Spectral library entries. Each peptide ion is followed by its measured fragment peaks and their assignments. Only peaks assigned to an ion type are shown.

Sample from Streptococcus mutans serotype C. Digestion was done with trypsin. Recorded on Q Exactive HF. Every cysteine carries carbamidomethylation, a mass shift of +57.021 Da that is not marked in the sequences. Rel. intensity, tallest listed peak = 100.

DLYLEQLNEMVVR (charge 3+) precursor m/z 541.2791
(136.075 100) Imm-Y
(175.119 28) y(1)
(201.123 90) a(2)
(229.119 28) b(2)
(249.160 12) LY-CO internal
(274.187 11) y(2)
(277.157 21) LY internal
(371.190 9) LEQ internal
(373.255 24) y(3)
(392.180 22) b(3)
(504.294 35) y(4)
(519.276 12) LYLE internal
(633.340 35) y(5)
(730.361 8) y(6)-NH3
(747.379 48) y(6)
(1117.555 8) y(9)
Certainty: 0.99

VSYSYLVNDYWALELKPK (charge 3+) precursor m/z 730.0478
(159.091 45) Imm-W
(159.113 53) a(2)
(187.108 42) b(2)
(223.107 96) SY-CO internal
(226.156 22) y(2)-H2O
(242.187 18) LK internal
(244.166 100) y(2)
(249.159 18) YL-CO internal
(251.102 85) SY internal
(277.155 17) YL internal
(329.146 13) VND internal
(364.185 26) SYL internal
(372.259 20) y(3)
(393.139 15) NDY internal
(396.152 13) YSY-H2O internal
(414.167 16) YSY internal
(485.346 23) y(4)
(614.389 20) y(5)
(727.469 48) y(6)
(738.400 13) y(12)^2+
(798.507 78) y(7)
(984.581 45) y(8)
(1147.646 43) y(9)
(1376.709 84) y(11)
(1475.769 24) y(12)
Certainty: 0.99

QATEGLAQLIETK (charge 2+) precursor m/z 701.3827
(101.071 21) a(1)
(102.055 26) Imm-E
(129.102 38) y(1)-H2O
(130.086 17) y(1)-NH3
(147.113 31) y(1)
(172.107 60) a(2)
(182.092 39) b(2)-H2O
(183.076 29) b(2)-NH3
(200.102 61) b(2)
(213.086 16) TE-H2O internal
(231.096 19) TE internal
(248.160 71) y(2)
(283.139 20) b(3)-H2O
(284.123 37) b(3)-NH3
(288.118 34) TEG internal
(313.186 24) LAQ internal
(359.192 56) y(3)-H2O
(377.202 44) y(3)
(470.186 38) b(5)-NH3
(490.286 52) y(4)
(582.288 19) b(6)-H2O
(583.272 19) b(6)-NH3
(603.369 40) y(5)
(692.376 67) precursor-H2O^2+
(714.400 20) y(6)-NH3
(731.429 31) y(6)
(781.382 29) b(8)-H2O
(802.465 100) y(7)
(894.465 30) b(9)-H2O
(915.548 25) y(8)
(972.569 96) y(9)
(1101.609 32) y(10)
(1136.592 20) b(11)-H2O
(1202.660 58) y(11)
Certainty: 0.99

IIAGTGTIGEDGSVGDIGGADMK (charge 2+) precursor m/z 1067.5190
(147.113 7) y(1)
(199.180 63) a(2)
(227.175 34) b(2)
(278.152 30) y(2)
(393.178 8) y(3)
(464.217 6) y(4)
(521.236 21) y(5)
(578.252 69) y(6)
(596.336 29) b(7)-H2O
(614.350 7) b(7)
(691.335 58) y(7)
(709.413 6) b(8)-H2O
(806.372 10) y(8)
(863.394 72) y(9)
(962.459 22) y(10)
(1049.502 6) y(11)
(1106.515 45) y(12)
(1203.529 6) y(13)-H2O
(1221.536 34) y(13)
(1389.586 15) y(15)-H2O
(1407.596 100) y(15)
(1520.676 21) y(16)
Certainty: 0.99